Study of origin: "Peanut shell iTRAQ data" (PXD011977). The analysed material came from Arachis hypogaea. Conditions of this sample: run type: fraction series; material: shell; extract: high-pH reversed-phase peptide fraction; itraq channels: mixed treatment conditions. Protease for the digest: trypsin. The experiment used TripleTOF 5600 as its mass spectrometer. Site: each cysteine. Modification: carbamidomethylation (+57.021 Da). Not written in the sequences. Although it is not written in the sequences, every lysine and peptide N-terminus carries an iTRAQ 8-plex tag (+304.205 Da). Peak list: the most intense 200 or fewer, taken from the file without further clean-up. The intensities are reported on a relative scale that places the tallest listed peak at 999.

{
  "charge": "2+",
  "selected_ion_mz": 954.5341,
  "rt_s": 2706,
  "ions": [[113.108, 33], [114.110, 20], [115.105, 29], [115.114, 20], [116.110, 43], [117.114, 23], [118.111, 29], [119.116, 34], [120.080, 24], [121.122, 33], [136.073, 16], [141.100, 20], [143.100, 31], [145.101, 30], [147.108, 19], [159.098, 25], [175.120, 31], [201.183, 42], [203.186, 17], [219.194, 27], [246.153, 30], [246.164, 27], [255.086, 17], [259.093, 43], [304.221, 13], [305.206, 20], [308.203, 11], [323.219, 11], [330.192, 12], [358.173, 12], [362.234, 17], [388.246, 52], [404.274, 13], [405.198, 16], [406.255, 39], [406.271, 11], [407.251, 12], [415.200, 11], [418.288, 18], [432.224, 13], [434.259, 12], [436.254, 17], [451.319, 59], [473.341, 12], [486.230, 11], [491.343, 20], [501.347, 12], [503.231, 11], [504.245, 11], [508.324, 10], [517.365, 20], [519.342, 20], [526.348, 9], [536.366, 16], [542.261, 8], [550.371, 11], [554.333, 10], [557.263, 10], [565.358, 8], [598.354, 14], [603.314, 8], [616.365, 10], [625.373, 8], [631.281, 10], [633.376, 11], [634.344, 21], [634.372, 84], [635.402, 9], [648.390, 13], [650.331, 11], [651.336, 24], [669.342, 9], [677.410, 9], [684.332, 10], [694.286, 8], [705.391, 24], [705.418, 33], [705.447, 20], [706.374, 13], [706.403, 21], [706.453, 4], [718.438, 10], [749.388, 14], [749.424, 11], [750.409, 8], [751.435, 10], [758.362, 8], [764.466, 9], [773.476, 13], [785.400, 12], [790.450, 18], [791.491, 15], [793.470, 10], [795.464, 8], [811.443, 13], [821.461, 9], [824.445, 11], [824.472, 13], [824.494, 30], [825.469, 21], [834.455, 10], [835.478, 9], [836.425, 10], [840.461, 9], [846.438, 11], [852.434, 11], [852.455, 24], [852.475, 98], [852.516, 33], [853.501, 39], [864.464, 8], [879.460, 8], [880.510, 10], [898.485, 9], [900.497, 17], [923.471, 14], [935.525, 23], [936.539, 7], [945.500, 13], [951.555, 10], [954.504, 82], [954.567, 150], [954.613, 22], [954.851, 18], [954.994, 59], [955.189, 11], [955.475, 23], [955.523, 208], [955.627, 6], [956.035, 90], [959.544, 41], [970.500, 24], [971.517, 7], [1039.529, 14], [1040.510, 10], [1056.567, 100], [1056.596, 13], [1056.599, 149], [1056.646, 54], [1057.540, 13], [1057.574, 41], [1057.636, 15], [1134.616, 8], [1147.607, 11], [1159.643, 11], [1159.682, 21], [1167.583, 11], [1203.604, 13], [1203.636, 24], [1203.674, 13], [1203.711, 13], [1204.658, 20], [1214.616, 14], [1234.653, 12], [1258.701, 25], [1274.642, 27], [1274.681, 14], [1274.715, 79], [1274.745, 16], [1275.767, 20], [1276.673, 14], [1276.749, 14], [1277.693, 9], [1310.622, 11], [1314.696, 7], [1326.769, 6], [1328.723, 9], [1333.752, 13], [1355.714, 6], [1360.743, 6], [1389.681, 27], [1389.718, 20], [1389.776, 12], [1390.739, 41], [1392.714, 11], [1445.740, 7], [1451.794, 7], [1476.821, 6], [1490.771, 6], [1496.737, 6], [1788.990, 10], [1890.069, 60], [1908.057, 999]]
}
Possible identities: {"TLDAFPPIVFAGEAR": "very strong, 99%"}
Theoretical neutral mass: 1907.0460 Da
Mass error: +4.0 ppm
Bond coverage: 11 of 14
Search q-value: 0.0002
Observed mass: 1907.054 Da
Stretches of unproven order: P7-I8, F10-A11, G12-E13
Matched peaks: 113.108 reporter ion, 114.110 reporter ion, 115.105 reporter ion, 115.114 reporter ion, 116.110 reporter ion, 117.114 reporter ion, 118.111 reporter ion, 119.116 reporter ion, 121.122 reporter ion, 175.120 y1, 246.153 y2, 358.173 y3-NH3, 406.255 b1, 415.200 y4-NH3, 432.224 y4, 486.230 y5-NH3, 491.343 a2, 519.342 b2, 616.365 b3-H2O, 634.372 b3, 650.331 y6, 677.410 a4, 705.418 b4, 749.388 y7, 834.455 b5-H2O, 852.475 b5, 959.544 y9, 1056.596 y10, 1159.682 b8, 1203.636 y11, 1274.681 y12, 1389.718 y13, 1476.821 b11, 1908.057 precursor